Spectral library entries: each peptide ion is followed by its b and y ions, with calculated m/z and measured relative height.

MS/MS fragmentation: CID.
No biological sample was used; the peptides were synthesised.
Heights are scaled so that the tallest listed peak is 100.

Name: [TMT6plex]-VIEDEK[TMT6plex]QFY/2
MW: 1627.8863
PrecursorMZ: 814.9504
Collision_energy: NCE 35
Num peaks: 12
329.150 29 y2
442.323 17 b2
571.365 24 b3
586.850 29 b6^2
650.879 94 b7^2
686.392 100 b4
724.414 73 b8^2
943.509 76 y5
1058.536 28 y6
1172.693 4 b6
1187.578 26 y7
1300.662 51 y8

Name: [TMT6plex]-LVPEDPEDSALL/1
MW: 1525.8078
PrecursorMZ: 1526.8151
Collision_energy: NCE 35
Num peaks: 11
442.323 10 b2
668.418 7 b4
744.377 5 y7
783.445 100 b5
1009.540 6 b7
1085.500 25 y10
1124.567 50 b8
1184.568 7 y11
1211.599 7 b9
1282.636 16 b10
1395.720 35 b11

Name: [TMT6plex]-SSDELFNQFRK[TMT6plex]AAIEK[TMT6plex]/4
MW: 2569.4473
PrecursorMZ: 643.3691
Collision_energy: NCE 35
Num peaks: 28
376.276 20 y1
474.306 7 y8^3
505.318 23 y2
516.992 7 y9^3
519.261 53 b3
555.007 3 y10^3
559.371 13 y6^2
604.029 20 y11^3
618.402 27 y3
628.012 13 b12^3
637.421 7 y7^2
648.304 13 b4
651.691 13 b13^3
684.738 100 y13^3
689.440 30 y4
710.956 7 y8^2
723.081 13 y14^3
727.367 7 b10^2
732.400 23 b15^3
752.091 17 y15^3
760.477 10 y5
761.388 33 b5
774.985 10 y9^2
832.006 10 y10^2
905.541 7 y11^2
908.456 10 b6
1022.499 3 b7
1127.633 3 y15^2

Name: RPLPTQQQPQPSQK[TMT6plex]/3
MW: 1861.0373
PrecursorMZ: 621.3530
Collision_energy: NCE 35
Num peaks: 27
254.161 4 b2
344.713 30 y4^2
367.245 8 b3
376.276 7 y1
408.742 1 y5^2
411.235 4 b7^2
457.269 46 y6^2
464.298 2 b4
475.264 25 b8^2
504.334 8 y2
521.298 3 y7^2
523.791 4 b9^2
565.346 2 b5
585.327 11 y8^2
587.820 100 b10^2
591.366 9 y3
679.862 6 b12^2
688.419 68 y4
693.404 5 b6
743.892 6 b13^2
748.407 9 y11^2
804.949 10 y12^2
816.478 1 y5
821.463 5 b7
913.530 15 y6
949.521 30 b8
1174.633 10 b10

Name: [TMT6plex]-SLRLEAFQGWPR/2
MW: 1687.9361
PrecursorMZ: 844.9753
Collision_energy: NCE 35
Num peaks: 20
272.172 8 y2
430.286 15 b2
458.251 8 y3
515.273 15 y4
586.387 23 b3
616.353 62 b9^2
643.331 15 y5
686.878 15 y11^2
709.393 38 b10^2
757.919 23 b11^2
790.399 69 y6
828.514 92 b5
861.437 100 y7
990.479 23 y8
1046.620 8 b7
1103.563 31 y9
1174.678 8 b8
1231.700 15 b9
1417.779 46 b10
1514.832 31 b11

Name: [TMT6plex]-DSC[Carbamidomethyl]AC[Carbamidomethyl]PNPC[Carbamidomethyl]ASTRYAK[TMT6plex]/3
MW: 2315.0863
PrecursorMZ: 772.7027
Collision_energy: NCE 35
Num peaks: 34
345.197 25 b1
376.276 24 y1
383.742 3 y4^2
432.229 10 b2
434.266 3 y5^2
447.313 32 y2
477.782 8 y6^2
513.301 10 y7^2
592.260 25 b3
593.316 12 y8^2
610.376 27 y3
641.842 27 y9^2
663.297 32 b4
698.864 12 y10^2
747.390 80 y11^2
766.477 19 y4
823.328 68 b5
827.406 34 y12^2
853.866 15 b13^2
862.924 27 y13^2
867.525 7 y5
920.380 10 b6
935.398 5 b14^2
942.939 12 y14^2
954.557 10 y6
970.916 14 b15^2
986.455 100 y15^2
1025.594 8 y7
1034.423 59 b7
1185.625 2 y8
1282.677 14 y9
1291.507 2 b9
1362.544 5 b10
1493.773 7 y11

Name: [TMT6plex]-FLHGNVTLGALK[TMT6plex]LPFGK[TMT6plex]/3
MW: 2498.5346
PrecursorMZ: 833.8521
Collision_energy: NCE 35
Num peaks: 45
342.705 2 b4^2
376.276 21 y1
377.239 19 b1
433.297 9 y2
490.323 28 b2
499.785 5 b7^2
556.327 7 b8^2
574.384 8 y6^2
580.366 5 y3
584.837 33 b9^2
620.356 7 b10^2
627.382 35 b3
630.926 10 y7^2
666.444 6 y8^2
676.898 13 b11^2
677.418 100 y4
684.403 8 b4
694.955 14 y9^2
751.497 11 y10^2
790.502 52 y5
798.446 12 b5
802.021 41 y11^2
851.555 8 y12^2
855.527 56 b12^2
897.514 16 b6
908.577 11 y13^2
912.069 59 b13^2
937.087 38 y14^2
960.595 4 b14^2
998.562 4 b7
1005.617 19 y15^2
1034.130 4 b15^2
1062.159 21 y16^2
1062.640 22 b16^2
1111.646 6 b8
1147.760 9 y6
1168.668 4 b9
1239.705 6 b10
1260.844 4 y7
1331.881 2 y8
1352.789 4 b11
1388.903 6 y9
1501.987 2 y10
1603.035 2 y11
1823.131 1 b13